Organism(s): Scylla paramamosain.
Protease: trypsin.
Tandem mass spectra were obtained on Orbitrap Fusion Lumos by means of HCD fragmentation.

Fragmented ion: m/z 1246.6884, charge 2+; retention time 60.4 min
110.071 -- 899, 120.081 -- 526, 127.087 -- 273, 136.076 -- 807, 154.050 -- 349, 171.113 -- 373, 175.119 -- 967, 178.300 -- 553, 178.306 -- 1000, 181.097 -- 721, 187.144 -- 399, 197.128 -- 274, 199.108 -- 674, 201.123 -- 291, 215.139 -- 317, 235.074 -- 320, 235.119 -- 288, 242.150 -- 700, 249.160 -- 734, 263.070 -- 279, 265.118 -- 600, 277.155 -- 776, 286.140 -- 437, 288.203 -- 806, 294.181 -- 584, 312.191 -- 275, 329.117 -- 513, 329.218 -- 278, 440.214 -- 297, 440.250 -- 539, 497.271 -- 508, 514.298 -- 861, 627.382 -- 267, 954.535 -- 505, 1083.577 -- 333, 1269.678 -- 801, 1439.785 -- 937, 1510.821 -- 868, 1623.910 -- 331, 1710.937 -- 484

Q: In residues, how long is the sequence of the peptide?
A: Residues: 23.

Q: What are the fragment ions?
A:
| m/z | ion |
|---|---|
| 175.119 | y1 |
| 288.203 | y2 |
| 514.298 | y4 |
| 627.382 | y5 |
| 954.535 | y8 |
| 1083.577 | y9 |
| 1269.678 | y11 |
| 1439.785 | y13 |
| 1510.821 | y14 |
| 1623.910 | y15 |
| 1710.937 | y16 |
| 215.139 | b2 |
| 312.191 | b3 |
| 497.271 | y4-17 |
| 197.128 | b2-18 |
| 294.181 | b3-18 |
| 187.144 | a2 |
| 171.113 | int GL |
| 181.097 | int PT-18 |
| 199.108 | int PT |
| 201.123 | int SL |
| 242.150 | int LQ |
| 440.250 | int PTLQ |

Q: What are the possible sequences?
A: TLPTLQQSLAGLSVEVNNLPELR
ID confidence: very high
Competing matches: nothing close

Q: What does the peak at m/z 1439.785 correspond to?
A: The peak at m/z 1439.785 is the ion y13, which here means the last 13 residues (GLSVEVNNLPELR), charge 1+.